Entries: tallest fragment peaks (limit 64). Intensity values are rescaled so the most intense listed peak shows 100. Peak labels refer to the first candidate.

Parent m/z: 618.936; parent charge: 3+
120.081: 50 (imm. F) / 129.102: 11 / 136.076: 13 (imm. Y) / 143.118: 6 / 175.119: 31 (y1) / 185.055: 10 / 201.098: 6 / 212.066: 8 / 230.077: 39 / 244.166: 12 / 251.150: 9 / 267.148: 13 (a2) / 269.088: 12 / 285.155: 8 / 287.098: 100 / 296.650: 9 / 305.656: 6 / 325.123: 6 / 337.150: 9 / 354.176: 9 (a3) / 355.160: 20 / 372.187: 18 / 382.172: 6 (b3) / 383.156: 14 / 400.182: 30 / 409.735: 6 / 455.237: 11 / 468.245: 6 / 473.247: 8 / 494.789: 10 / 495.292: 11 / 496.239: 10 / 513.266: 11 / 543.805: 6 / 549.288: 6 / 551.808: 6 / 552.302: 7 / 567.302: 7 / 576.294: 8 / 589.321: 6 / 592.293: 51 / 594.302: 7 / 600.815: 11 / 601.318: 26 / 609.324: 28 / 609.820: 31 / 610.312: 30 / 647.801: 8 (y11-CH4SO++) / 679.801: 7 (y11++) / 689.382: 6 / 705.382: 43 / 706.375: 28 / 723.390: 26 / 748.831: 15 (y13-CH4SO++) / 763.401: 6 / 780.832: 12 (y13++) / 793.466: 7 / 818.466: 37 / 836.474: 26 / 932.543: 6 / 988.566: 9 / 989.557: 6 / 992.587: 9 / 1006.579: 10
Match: FFSDIYSSADEDM[Oxidation]RR (prob. 90%)
Molecular formula: C79H115N21O29S; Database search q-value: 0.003; Source protein: Protein SGT1 homolog B (SGT1B, Q9SUT5); Organism: Arabidopsis thaliana; Measured neutral mass: 1853.786 Da

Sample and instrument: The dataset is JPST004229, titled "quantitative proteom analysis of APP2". The sample material stems from Arabidopsis thaliana. Cleaved with trypsin. Mass spectrometer: Orbitrap Exploris 480. Fragmentation method: HCD.